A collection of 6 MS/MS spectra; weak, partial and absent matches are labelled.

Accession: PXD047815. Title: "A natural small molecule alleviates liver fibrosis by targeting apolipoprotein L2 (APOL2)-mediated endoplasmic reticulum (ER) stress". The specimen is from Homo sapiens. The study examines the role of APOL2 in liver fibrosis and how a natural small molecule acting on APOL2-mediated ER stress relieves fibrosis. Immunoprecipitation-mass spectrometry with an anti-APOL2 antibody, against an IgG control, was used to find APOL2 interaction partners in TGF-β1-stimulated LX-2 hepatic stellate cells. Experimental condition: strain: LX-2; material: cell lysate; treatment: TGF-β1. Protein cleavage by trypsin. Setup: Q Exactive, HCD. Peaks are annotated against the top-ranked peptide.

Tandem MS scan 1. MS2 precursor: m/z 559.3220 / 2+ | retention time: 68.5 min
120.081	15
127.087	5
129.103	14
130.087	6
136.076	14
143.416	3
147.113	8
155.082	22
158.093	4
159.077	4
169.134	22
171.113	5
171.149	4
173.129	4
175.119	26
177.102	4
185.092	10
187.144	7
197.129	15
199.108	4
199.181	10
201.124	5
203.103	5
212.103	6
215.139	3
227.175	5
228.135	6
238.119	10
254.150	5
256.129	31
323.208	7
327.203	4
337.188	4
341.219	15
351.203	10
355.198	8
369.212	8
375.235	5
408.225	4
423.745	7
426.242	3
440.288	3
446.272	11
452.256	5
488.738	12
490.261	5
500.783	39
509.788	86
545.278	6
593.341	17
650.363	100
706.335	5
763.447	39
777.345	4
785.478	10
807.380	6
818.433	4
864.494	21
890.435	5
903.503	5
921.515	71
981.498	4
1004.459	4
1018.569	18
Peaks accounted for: y1 = 175.119 | y6 = 650.363 | y7 = 763.447 | y10 = 1018.569 | y10(2+) = 509.788 | b2 = 171.113 | b4 = 355.198 | y1-NH3 = 158.093 | y10-H2O(2+) = 500.783 | b4-H2O = 337.188 | a4 = 327.203 | int SA = 159.077 | int SL-CO = 173.129 | int PS = 185.092 | int SL = 201.124 | int APS-H2O = 238.119 | int APS = 256.129 | int APSL = 369.212 | imm(F) = 120.081
Best hit: VAPSLFLGSAR (50%); or other (50%)

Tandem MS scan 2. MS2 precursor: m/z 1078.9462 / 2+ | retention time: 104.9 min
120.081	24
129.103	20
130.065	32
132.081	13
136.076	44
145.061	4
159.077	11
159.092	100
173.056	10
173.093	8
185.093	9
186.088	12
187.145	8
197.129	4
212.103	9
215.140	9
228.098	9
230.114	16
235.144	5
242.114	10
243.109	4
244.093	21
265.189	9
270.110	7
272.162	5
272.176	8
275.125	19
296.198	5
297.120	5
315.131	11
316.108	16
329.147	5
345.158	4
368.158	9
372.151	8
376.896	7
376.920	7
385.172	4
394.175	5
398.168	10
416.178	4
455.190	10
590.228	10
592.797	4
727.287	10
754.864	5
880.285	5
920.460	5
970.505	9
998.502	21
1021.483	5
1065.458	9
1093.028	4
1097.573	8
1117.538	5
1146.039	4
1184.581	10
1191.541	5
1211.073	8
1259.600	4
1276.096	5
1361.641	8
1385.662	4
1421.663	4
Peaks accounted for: -
Best hit: unidentified

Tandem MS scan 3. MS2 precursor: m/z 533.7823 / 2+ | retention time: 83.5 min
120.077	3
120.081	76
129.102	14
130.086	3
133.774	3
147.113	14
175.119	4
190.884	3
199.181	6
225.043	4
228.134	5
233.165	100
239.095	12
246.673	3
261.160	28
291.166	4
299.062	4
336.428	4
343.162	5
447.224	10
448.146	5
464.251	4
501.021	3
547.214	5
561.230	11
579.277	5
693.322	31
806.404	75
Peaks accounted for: -
Best hit: no confident match

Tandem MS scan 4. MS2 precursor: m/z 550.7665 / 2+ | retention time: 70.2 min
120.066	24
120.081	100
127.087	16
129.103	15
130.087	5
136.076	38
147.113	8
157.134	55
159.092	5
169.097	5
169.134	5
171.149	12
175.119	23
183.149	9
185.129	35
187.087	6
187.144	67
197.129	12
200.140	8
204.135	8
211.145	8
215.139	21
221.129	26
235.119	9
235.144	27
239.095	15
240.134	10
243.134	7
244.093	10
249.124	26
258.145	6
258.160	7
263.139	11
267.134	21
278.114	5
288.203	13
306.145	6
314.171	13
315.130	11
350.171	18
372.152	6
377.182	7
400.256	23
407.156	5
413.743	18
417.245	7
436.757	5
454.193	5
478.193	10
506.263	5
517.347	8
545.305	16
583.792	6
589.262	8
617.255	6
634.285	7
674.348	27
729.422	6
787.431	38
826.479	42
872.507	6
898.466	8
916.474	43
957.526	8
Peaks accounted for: y1 = 120.066 | y2 = 267.134 | b2 = 263.139 | b3 = 377.182 | b6 = 634.285 | y2-H2O = 249.124 | y3-H2O = 350.171 | y5-H2O = 506.263 | b6-NH3 = 617.255 | a2 = 235.144 | int GVT-H2O = 240.134 | int GVT = 258.145 | int NEA = 315.130 | int NEAG = 372.152 | int YNE = 407.156 | int YNEA = 478.193 | imm(F) = 120.081 | imm(Y) = 136.076
Best hit: VYNEAGVTFT (75%); or other (25%)

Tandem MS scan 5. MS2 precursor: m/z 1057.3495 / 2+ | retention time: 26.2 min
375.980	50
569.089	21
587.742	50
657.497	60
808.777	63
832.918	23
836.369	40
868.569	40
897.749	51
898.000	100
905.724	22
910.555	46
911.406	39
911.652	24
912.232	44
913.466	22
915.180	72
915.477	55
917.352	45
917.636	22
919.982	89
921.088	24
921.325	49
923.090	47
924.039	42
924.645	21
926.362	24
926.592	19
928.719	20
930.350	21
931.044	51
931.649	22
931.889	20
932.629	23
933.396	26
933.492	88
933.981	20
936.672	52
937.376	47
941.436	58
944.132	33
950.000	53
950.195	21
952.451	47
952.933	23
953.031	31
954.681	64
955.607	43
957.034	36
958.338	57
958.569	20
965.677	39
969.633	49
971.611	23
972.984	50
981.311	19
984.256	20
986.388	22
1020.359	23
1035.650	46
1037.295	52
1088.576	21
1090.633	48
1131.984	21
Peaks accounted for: -
Best hit: no peptide assigned

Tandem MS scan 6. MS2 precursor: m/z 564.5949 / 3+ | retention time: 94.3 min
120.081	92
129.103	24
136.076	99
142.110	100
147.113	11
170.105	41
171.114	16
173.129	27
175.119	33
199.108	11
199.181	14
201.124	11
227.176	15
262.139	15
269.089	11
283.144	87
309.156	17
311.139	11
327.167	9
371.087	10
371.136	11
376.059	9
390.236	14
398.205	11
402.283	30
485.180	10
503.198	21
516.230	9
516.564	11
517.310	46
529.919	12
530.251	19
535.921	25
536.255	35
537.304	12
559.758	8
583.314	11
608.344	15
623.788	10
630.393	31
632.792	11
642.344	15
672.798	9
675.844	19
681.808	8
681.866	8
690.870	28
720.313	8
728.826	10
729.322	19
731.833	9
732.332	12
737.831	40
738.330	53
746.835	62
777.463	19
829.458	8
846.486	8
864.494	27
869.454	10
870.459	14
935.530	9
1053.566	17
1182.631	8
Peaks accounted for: -
Best hit: unidentified